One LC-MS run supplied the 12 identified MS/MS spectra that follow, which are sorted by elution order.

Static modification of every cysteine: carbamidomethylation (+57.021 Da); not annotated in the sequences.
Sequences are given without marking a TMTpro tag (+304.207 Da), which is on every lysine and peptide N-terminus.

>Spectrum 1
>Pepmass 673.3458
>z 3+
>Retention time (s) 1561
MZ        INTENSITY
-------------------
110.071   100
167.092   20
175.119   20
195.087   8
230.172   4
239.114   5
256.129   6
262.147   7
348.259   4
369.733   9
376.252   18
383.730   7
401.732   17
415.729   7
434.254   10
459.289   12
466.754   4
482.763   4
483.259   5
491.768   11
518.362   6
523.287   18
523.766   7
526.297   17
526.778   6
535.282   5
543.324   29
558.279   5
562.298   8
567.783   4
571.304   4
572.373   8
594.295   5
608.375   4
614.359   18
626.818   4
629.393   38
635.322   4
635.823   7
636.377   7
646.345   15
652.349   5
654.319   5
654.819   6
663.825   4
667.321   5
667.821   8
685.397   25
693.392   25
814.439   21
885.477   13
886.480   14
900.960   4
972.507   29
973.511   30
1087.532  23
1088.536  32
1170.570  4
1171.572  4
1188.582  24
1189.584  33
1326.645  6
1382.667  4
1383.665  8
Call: AM(ox)IGHTDSAEAAPGTIR
Chance of being right: 99%
Lower-ranked matches: -
Monoisotopic mass: 2017.0223 Da | Taxon: Homo sapiens | Measured neutral mass: 2017.016 Da
Ion assignments:
* 110.07 = imm H
* 167.09 = internal-GH-CO
* 175.12 = y1
* 195.09 = internal-GH
* 239.11 = internal-HT
* 256.13 = internal-PGT
* 348.26 = a1
* 376.25 = b1
* 415.73 = b5^2
* 459.29 = b2-CH4SO
* 523.29 = b2
* 523.77 = b7^2
* 526.30 = y5-NH3
* 543.32 = y5
* 558.28 = b8-H2O^2
* 572.37 = b3-CH4SO
* 608.38 = a3
* 614.36 = y6
* 629.39 = b4-CH4SO
* 654.32 = y13-H2O^2
* 654.82 = y13-H2O^2 M+1
* 667.32 = b10^2
* 667.82 = b10^2 M+1
* 685.40 = y7
* 693.39 = b4
* 814.44 = y8
* 885.48 = y9
* 886.48 = y9 M+1
* 972.51 = y10
* 973.51 = y10 M+1
* 1087.53 = y11
* 1170.57 = y12-H2O
* 1171.57 = y12-H2O M+1
* 1188.58 = y12
* 1189.58 = y12 M+1
* 1382.67 = y14

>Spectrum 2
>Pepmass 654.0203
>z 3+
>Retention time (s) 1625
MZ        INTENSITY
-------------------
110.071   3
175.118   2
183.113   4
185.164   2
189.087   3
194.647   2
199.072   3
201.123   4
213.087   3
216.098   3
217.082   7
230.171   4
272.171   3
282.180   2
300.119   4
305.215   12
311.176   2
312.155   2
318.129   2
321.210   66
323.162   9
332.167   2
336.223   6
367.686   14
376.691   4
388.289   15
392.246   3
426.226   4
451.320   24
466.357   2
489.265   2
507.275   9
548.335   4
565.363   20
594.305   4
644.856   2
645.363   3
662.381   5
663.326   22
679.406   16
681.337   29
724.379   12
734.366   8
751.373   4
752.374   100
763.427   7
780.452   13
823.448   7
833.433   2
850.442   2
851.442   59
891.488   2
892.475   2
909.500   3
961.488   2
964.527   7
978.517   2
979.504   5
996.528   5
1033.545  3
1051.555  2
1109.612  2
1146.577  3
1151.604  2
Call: SDSSAVLSETNNK
Chance of being right: 99%
Lower-ranked matches: -
Monoisotopic mass: 1959.0406 Da | Taxon: Homo sapiens | Measured neutral mass: 1959.039 Da
Ion assignments:
* 183.11 = internal-LS-H2O
* 189.09 = internal-SE-CO
* 199.07 = internal-SE-H2O
* 201.12 = internal-LS
* 216.10 = internal-TN
* 217.08 = internal-SE
* 300.12 = internal-SET-H2O
* 305.22 = cleaved tag
* 318.13 = internal-SET
* 392.25 = b1
* 451.32 = y1
* 489.27 = b2-H2O
* 507.28 = b2
* 548.34 = y2-NH3
* 565.36 = y2
* 594.31 = b3
* 662.38 = y3-NH3
* 663.33 = b4-H2O
* 679.41 = y3
* 681.34 = b4
* 724.38 = a5
* 734.37 = b5-H2O
* 752.37 = b5
* 763.43 = y4-NH3
* 780.45 = y4
* 823.45 = a6
* 833.43 = b6-H2O
* 851.44 = b6
* 891.49 = y5-H2O
* 892.48 = y5-NH3
* 909.50 = y5
* 964.53 = b7
* 978.52 = y6-H2O
* 979.50 = y6-NH3
* 996.53 = y6
* 1033.55 = b8-H2O
* 1051.56 = b8
* 1109.61 = y7

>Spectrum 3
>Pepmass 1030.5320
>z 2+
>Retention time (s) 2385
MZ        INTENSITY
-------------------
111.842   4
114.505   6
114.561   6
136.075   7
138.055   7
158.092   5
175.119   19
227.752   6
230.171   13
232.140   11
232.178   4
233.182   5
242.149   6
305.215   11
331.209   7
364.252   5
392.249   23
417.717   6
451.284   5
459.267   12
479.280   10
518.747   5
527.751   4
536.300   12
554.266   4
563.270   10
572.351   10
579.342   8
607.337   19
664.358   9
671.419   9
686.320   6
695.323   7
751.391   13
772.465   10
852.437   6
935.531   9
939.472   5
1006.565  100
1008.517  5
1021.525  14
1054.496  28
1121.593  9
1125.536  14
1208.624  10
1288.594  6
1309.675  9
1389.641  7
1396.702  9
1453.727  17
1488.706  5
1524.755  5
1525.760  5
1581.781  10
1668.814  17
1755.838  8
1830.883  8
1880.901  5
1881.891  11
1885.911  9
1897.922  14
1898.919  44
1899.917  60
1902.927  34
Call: SSGAGSTSDAYTVIQVGR
Chance of being right: 99%
Lower-ranked matches: -
Monoisotopic mass: 2059.0507 Da | Taxon: Homo sapiens | Measured neutral mass: 2059.049 Da
Ion assignments:
* 136.08 = imm Y
* 158.09 = y1-NH3
* 175.12 = y1
* 232.14 = y2
* 242.15 = internal-IQ
* 305.22 = cleaved tag
* 331.21 = y3
* 364.25 = a1
* 392.25 = b1
* 451.28 = a2
* 459.27 = y4
* 479.28 = b2
* 536.30 = b3
* 572.35 = y5
* 579.34 = a4
* 607.34 = b4
* 664.36 = b5
* 671.42 = y6
* 751.39 = b6
* 772.47 = y7
* 852.44 = b7
* 935.53 = y8
* 939.47 = b8
* 1006.57 = y9
* 1021.53 = precursor-H2O^2
* 1054.50 = b9
* 1121.59 = y10
* 1125.54 = b10
* 1208.62 = y11
* 1288.59 = b11
* 1309.68 = y12
* 1389.64 = b12
* 1396.70 = y13
* 1453.73 = y14
* 1488.71 = b13
* 1524.76 = y15
* 1525.76 = y15 M+1
* 1581.78 = y16
* 1668.81 = y17

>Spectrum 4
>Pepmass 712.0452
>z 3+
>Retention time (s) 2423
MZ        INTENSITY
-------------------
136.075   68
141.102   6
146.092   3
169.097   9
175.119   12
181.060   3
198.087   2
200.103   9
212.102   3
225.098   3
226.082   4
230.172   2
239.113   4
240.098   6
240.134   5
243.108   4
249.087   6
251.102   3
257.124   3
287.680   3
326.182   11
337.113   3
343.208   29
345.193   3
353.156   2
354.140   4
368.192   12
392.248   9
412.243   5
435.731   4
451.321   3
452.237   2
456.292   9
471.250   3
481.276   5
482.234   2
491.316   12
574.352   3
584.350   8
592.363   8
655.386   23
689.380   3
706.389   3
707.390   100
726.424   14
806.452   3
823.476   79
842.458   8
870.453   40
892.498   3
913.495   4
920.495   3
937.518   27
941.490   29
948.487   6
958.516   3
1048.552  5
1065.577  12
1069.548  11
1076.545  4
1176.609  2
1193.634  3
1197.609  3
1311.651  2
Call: SVTDYAQQNPAAQIPAR
Chance of being right: 99%
Lower-ranked matches: -
Monoisotopic mass: 2133.1139 Da | Taxon: Homo sapiens | Measured neutral mass: 2133.114 Da
Ion assignments:
* 136.08 = imm Y
* 141.10 = internal-PA-CO
* 169.10 = internal-PA
* 175.12 = y1
* 200.10 = internal-AQ
* 212.10 = internal-NP
* 240.13 = internal-PAA
* 243.11 = internal-QN
* 257.12 = internal-QQ
* 326.18 = y3-NH3
* 343.21 = y3
* 368.19 = internal-PAAQ
* 392.25 = b1
* 412.24 = y8^2
* 456.29 = y4
* 481.28 = internal-PAAQI
* 491.32 = b2
* 574.35 = b3-H2O
* 584.35 = y5
* 592.36 = b3
* 655.39 = y6
* 689.38 = b4-H2O
* 707.39 = b4
* 726.42 = y7
* 806.45 = y8-NH3
* 823.48 = y8
* 842.46 = a5
* 870.45 = b5
* 913.50 = a6
* 920.50 = y9-NH3
* 937.52 = y9
* 941.49 = b6
* 1048.55 = y10-NH3
* 1065.58 = y10
* 1069.55 = b7
* 1176.61 = y11-NH3
* 1193.63 = y11
* 1197.61 = b8
* 1311.65 = b9

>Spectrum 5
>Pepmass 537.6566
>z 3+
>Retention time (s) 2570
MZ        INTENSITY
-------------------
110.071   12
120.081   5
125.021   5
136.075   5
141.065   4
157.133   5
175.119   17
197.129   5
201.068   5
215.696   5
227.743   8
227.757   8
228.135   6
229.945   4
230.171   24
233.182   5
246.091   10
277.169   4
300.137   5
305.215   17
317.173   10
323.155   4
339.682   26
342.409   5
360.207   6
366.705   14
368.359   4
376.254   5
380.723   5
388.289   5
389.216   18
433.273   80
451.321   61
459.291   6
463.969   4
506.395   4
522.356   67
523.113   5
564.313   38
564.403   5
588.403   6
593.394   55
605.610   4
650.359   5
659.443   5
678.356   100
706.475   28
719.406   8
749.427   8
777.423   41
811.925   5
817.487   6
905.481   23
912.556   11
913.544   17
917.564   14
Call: QMNVQLAAK
Chance of being right: 99%
Lower-ranked matches: -
Monoisotopic mass: 1609.9471 Da | Taxon: Homo sapiens | Measured neutral mass: 1609.948 Da
Ion assignments:
* 228.14 = internal-VQ
* 246.09 = internal-MN
* 305.22 = cleaved tag
* 433.27 = b1
* 451.32 = y1
* 522.36 = y2
* 564.31 = b2
* 593.39 = y3
* 650.36 = a3
* 678.36 = b3
* 706.48 = y4
* 749.43 = a4
* 777.42 = b4
* 905.48 = b5

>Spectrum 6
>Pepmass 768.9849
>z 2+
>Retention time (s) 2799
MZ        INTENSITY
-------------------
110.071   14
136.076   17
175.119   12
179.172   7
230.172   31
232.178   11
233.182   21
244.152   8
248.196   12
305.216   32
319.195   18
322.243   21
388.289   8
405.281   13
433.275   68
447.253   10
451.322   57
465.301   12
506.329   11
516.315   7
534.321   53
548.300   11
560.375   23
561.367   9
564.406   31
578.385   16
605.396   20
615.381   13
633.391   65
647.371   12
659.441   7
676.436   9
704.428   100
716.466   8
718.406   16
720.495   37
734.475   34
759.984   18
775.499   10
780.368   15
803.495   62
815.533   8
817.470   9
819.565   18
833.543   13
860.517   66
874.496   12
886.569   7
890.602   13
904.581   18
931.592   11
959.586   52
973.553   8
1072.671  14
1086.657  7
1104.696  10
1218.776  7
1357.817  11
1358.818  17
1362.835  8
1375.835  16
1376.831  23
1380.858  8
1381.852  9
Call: NEVAVLRK
Chance of being right: 90%
Lower-ranked matches: -
Monoisotopic mass: 1535.9645 Da | Taxon: Homo sapiens | Measured neutral mass: 1535.955 Da
Ion assignments:
* 305.22 = cleaved tag
* 451.32 = y1
* 548.30 = b2
* 647.37 = b3
* 718.41 = b4
* 720.50 = y3
* 759.98 = precursor-H2O^2
* 817.47 = b5
* 819.57 = y4
* 890.60 = y5
* 1086.66 = b7

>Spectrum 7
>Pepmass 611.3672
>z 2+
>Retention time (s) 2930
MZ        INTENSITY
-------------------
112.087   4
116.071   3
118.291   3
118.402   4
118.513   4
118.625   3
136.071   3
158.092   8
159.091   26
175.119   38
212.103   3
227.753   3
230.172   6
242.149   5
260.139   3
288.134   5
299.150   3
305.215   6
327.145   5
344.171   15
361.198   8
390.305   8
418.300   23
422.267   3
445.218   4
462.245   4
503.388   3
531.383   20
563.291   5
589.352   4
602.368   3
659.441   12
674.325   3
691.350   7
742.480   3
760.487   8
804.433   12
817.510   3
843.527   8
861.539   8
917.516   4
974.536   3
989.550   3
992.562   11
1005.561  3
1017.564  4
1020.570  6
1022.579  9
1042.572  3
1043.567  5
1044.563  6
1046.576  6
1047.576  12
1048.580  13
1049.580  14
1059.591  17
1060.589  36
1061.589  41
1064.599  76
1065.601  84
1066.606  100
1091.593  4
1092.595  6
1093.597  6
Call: LIQTTWR
Chance of being right: 99%
Lower-ranked matches: -
Monoisotopic mass: 1220.7202 Da | Taxon: Homo sapiens | Measured neutral mass: 1220.720 Da
Ion assignments:
* 112.09 = imm R-NH3
* 158.09 = y1-NH3
* 159.09 = imm W
* 175.12 = y1
* 305.22 = cleaved tag
* 344.17 = y2-NH3
* 361.20 = y2
* 390.31 = a1
* 418.30 = b1
* 445.22 = y3-NH3
* 462.25 = y3
* 503.39 = a2
* 531.38 = b2
* 563.29 = y4
* 602.37 = precursor-H2O^2
* 659.44 = b3
* 674.33 = y5-NH3
* 691.35 = y5
* 742.48 = b4-H2O
* 760.49 = b4
* 804.43 = y6
* 843.53 = b5-H2O
* 861.54 = b5

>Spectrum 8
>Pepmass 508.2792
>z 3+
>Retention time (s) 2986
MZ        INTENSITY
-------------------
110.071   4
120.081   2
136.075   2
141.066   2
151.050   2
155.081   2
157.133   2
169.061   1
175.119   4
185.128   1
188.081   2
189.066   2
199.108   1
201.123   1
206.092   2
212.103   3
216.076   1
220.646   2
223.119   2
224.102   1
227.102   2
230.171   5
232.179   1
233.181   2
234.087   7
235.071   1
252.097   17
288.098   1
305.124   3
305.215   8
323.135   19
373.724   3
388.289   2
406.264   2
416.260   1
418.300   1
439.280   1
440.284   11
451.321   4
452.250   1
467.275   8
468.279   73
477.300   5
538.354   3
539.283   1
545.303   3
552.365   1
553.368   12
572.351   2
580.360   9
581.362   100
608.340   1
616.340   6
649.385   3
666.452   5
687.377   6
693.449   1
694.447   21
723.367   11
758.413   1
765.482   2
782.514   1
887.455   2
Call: TAMDLAAEQLR
Chance of being right: 90%
Lower-ranked matches: -
Monoisotopic mass: 1521.8146 Da | Taxon: Homo sapiens | Measured neutral mass: 1521.816 Da
Ion assignments:
* 175.12 = y1
* 305.22 = cleaved tag
* 406.26 = b1
* 416.26 = y3
* 477.30 = b2
* 545.30 = y4
* 608.34 = b3
* 616.34 = y5
* 687.38 = y6
* 723.37 = b4

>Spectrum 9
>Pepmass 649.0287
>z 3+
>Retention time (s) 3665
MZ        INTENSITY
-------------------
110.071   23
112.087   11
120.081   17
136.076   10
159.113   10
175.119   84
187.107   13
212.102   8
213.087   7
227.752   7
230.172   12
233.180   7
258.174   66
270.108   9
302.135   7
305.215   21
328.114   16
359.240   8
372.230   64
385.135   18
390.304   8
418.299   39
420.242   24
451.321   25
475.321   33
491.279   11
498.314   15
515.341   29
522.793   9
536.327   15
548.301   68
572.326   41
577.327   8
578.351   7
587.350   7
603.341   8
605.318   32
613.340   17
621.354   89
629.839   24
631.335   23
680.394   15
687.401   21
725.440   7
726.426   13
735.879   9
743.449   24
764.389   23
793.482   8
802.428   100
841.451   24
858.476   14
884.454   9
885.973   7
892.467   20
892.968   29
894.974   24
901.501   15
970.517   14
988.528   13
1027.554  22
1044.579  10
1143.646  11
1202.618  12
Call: LGPDDVSVDIDAIRR
Chance of being right: 99%
Lower-ranked matches: -
Monoisotopic mass: 1944.0601 Da | Taxon: Homo sapiens | Measured neutral mass: 1944.064 Da
Ion assignments:
* 112.09 = imm R-NH3
* 159.11 = internal-VS-CO
* 175.12 = y1
* 187.11 = internal-VS
* 213.09 = internal-PD
* 258.17 = y4^2
* 270.11 = internal-GPD
* 302.14 = internal-DVS
* 305.22 = cleaved tag
* 328.11 = internal-PDD
* 372.23 = y6^2
* 385.14 = internal-GPDD
* 390.30 = a1
* 418.30 = b1
* 475.32 = b2
* 498.31 = y4-NH3
* 515.34 = y4
* 522.79 = y9^2
* 572.33 = y10^2
* 613.34 = y5-NH3
* 629.84 = y11^2
* 687.40 = b4
* 725.44 = y6-H2O
* 726.43 = y6-NH3
* 735.88 = y13^2
* 743.45 = y6
* 764.39 = y14^2
* 802.43 = b5
* 841.45 = y7-NH3
* 858.48 = y7
* 885.97 = b14^2
* 901.50 = b6
* 970.52 = b7-H2O
* 988.53 = b7
* 1027.55 = y9-NH3
* 1044.58 = y9
* 1143.65 = y10
* 1202.62 = b9

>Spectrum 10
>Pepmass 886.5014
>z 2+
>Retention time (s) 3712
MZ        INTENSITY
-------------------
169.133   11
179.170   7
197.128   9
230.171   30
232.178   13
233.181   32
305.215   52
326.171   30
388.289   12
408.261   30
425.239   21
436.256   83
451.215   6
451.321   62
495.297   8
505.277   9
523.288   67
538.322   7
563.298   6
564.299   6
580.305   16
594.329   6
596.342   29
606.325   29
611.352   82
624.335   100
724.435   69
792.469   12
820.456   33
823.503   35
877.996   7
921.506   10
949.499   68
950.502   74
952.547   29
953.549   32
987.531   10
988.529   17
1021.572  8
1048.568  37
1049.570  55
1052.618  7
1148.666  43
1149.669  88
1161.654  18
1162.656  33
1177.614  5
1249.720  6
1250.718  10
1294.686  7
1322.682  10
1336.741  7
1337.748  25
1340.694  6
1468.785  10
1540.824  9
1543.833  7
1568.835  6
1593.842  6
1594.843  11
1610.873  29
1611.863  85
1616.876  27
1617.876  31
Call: MSTPVEVLCK
Chance of being right: 99%
Lower-ranked matches: -
Monoisotopic mass: 1770.9869 Da | Measured neutral mass: 1770.988 Da
Ion assignments:
* 169.13 = internal-PV-CO
* 197.13 = internal-PV
* 305.22 = cleaved tag
* 326.17 = internal-PVE
* 408.26 = a1
* 425.24 = internal-PVEV
* 436.26 = b1
* 451.32 = y1
* 495.30 = a2
* 505.28 = b2-H2O
* 523.29 = b2
* 538.32 = internal-PVEVL
* 594.33 = y2-NH3
* 596.34 = a3
* 606.33 = b3-H2O
* 611.35 = y2
* 624.34 = b3
* 724.44 = y3
* 820.46 = b5
* 823.50 = y4
* 878.00 = precursor-NH3^2
* 921.51 = a6
* 949.50 = b6
* 950.50 = b6 M+1
* 952.55 = y5
* 953.55 = y5 M+1
* 1048.57 = b7
* 1148.67 = y7
* 1161.65 = b8
* 1249.72 = y8
* 1336.74 = y9

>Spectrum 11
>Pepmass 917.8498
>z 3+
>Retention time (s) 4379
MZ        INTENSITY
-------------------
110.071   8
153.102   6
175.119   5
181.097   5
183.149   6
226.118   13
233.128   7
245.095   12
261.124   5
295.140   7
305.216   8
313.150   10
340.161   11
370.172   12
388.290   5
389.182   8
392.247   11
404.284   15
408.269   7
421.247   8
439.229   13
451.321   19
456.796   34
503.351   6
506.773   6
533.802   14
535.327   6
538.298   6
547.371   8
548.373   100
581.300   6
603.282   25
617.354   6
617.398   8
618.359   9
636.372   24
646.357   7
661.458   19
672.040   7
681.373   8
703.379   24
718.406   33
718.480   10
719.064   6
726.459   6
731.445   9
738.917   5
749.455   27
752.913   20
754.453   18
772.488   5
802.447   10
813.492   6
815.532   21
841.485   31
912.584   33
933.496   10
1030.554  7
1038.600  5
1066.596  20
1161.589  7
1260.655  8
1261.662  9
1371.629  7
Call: SPQTPSQMVPLPSANPPGPLK
Chance of being right: 98%
Lower-ranked matches: -
Monoisotopic mass: 2750.5286 Da | Taxon: Homo sapiens | Measured neutral mass: 2750.528 Da
Ion assignments:
* 295.14 = internal-PSQ-H2O
* 305.22 = cleaved tag
* 313.15 = internal-PSQ
* 370.17 = internal-PSAN
* 392.25 = b1
* 408.27 = y5^2
* 451.32 = y1
* 456.80 = y6^2
* 617.35 = b3
* 661.46 = y3
* 718.41 = b4
* 718.48 = y4
* 815.53 = y5
* 912.58 = y6
* 1030.55 = b7
* 1161.59 = b8
* 1260.66 = b9
* 1261.66 = b9 M+1

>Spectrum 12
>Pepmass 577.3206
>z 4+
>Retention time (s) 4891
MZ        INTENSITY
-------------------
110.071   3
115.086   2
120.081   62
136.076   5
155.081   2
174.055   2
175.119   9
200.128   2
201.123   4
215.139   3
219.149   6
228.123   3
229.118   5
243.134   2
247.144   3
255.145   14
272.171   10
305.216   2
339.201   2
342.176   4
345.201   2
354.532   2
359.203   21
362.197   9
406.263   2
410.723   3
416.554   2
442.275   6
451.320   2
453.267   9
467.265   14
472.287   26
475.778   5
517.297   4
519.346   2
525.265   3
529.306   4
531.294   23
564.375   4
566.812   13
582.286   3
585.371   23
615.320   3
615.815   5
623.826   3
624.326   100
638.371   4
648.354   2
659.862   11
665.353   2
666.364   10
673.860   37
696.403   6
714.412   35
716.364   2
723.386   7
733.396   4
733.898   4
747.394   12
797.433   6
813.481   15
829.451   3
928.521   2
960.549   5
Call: HSHGPLQADVFVELLSPR
Chance of being right: 99%
Lower-ranked matches: -
Monoisotopic mass: 2305.2504 Da | Taxon: Homo sapiens | Measured neutral mass: 2305.253 Da
Ion assignments:
* 110.07 = imm H
* 120.08 = imm F
* 155.08 = internal-GP
* 175.12 = y1
* 201.12 = internal-LS
* 215.14 = internal-EL-CO
* 219.15 = internal-VF-CO
* 229.12 = internal-VE
* 243.13 = internal-EL
* 247.14 = internal-VF
* 255.15 = y2-NH3
* 272.17 = y2
* 305.22 = cleaved tag
* 339.20 = internal-PLQ
* 342.18 = y3-NH3
* 354.53 = b7^3
* 359.20 = y3
* 362.20 = b4^2
* 410.72 = b5^2
* 416.55 = b9^3
* 442.28 = b1
* 467.27 = b6^2
* 472.29 = y4
* 525.27 = internal-PLQAD
* 529.31 = b2
* 531.29 = b7^2
* 566.81 = b8^2
* 585.37 = y5
* 615.32 = b9-H2O^2
* 615.82 = b9-NH3^2
* 624.33 = b9^2
* 638.37 = a3
* 648.35 = b3-H2O
* 665.35 = b10-NH3^2
* 666.36 = b3
* 673.86 = b10^2
* 696.40 = y6-H2O
* 714.41 = y6
* 723.39 = b4
* 747.39 = b11^2
* 813.48 = y7
* 960.55 = y8

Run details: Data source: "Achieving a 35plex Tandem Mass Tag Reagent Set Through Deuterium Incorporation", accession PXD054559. The sample was sourced from Homo sapiens. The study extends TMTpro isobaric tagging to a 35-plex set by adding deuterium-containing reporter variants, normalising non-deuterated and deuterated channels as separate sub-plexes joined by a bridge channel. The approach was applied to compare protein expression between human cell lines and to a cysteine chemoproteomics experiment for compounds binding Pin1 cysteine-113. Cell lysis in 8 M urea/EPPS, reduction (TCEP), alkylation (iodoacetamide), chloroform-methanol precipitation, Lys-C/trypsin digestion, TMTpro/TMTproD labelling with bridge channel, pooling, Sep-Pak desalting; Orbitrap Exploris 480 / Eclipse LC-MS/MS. Proteolytic enzyme: trypsin. Fragment ions were generated by HCD.